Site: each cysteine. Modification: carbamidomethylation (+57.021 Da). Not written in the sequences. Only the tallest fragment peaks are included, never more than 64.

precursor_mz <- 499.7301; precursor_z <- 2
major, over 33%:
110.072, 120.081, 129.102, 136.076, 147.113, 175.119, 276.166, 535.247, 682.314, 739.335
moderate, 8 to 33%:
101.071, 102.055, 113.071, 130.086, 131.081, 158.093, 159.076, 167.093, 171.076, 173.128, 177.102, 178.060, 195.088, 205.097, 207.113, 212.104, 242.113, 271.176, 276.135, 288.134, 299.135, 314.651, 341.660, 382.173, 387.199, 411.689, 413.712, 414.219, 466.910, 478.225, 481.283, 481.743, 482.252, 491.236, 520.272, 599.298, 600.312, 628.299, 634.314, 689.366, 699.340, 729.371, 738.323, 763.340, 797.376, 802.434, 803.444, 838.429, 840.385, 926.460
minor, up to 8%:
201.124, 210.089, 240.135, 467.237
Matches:
- ASTGFGSN(deam)TR: 0.99
Theoretical neutral mass: 997.4465 Da
Bond coverage: 7 of 9
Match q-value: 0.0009
Protein's organism: Mus musculus
Precursor neutral mass: 997.446 Da
Order taken from the database: A1-S2, S7-N8
Peak labels: y5 at 535.25 | y2 at 276.17 | y7 at 739.34 | immonium F at 120.08 | y1 at 175.12 | y6 at 682.31 | y8 at 840.39 | b2 at 159.08 | y8-H2O++ at 411.69 | a2 at 131.08 | y4 at 478.23 | b3-H2O at 242.11 | internal-GF-CO at 177.10 | y6++ at 341.66 | internal-GF at 205.10 | b4-H2O at 299.14 | y1-NH3 at 158.09

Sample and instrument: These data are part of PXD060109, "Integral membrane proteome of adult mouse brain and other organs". The sample originates from Mus musculus. Recorded for this sample: genotype: wild type; material: lung; extract: integral membrane fraction (carbonate-extracted); time: adult. Protease: trypsin.